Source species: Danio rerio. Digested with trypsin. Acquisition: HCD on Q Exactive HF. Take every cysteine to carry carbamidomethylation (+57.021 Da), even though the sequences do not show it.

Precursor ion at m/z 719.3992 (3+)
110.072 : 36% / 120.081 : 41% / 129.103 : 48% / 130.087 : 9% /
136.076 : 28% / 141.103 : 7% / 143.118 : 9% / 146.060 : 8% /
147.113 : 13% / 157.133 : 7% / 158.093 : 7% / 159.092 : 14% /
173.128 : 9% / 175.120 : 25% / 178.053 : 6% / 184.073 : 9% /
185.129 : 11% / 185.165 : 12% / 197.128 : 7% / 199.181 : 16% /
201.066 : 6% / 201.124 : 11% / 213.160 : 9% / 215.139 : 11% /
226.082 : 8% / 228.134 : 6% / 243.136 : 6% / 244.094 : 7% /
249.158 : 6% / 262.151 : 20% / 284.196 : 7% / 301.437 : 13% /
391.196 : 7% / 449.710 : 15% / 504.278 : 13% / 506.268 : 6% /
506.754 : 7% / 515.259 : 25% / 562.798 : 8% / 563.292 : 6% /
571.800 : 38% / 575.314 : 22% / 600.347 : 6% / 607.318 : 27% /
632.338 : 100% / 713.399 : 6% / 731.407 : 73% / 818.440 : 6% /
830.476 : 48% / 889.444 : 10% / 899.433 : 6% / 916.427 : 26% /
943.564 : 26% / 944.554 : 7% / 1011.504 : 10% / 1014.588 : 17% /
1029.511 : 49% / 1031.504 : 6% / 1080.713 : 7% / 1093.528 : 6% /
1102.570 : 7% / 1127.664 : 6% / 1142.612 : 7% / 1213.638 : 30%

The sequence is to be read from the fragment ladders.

From precursor m/z 719.3992 and charge 3+, the neutral mass comes to 2155.176 Da.

Series: y; read from: C-terminus; start: water plus a proton (19.018):
y1 175.120: +156.102 = R
y2 262.151: +87.031 = S
y3 391.196: +129.045 = E
y4 504.278: +113.082 = L/I
y5 575.314: +71.036 = A
y6 632.338: +57.024 = G
y7 731.407: +99.069 = V
y8 830.476: +99.069 = V
y9 943.564: +113.088 = L/I
y10 1014.588: +71.024 = A
y11 1127.664: +113.076 = L/I
Delta mass, final y ion to intact peptide (MH+): 1028.52 = residues not identified by this step

b fragments, read from the N-terminus, starting with one proton (1.007):
b ion 916.427: +915.420 = residues not identified by this step
b ion 1029.511: +113.084 = L/I
b ion 1142.612: +113.101 = L/I
b ion 1213.638: +71.026 = A

Reading, N- to C-terminus: <915.420>LLALVVGALESR (unresolved stretches are given as masses). L = Leu or Ile.

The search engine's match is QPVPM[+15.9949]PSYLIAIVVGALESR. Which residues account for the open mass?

QPVPM[+15.9949]PSY accounts for the 915.420 gap (calc. 915.416).
Peptide mass: 2155.171 Da (calculated).

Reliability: very strong, 99%
Assigned peaks: y1 +R 175.120, y2 +S 262.151, y3 +E 391.196, y4 +L 504.278, y5 +A 575.314, y6 +G 632.338, y7 +V 731.407, y8 +V 830.476, y9 +I 943.564, y10 +A 1014.588, y11 +I 1127.664, b8 916.427, b9 +L 1029.511, b10 +I 1142.612, b11 +A 1213.638, y1-NH3 158.093, b9-H2O 1011.504, p-H2O^3 713.399, int. IA-CO 157.133, int. IA 185.129, int. IV-CO 185.165, int. PV 197.128, int. IV 213.160, int. LE-CO 215.139, int. VGA 228.134, int. LE 243.136, int. AIV 284.196, imm. Y 136.076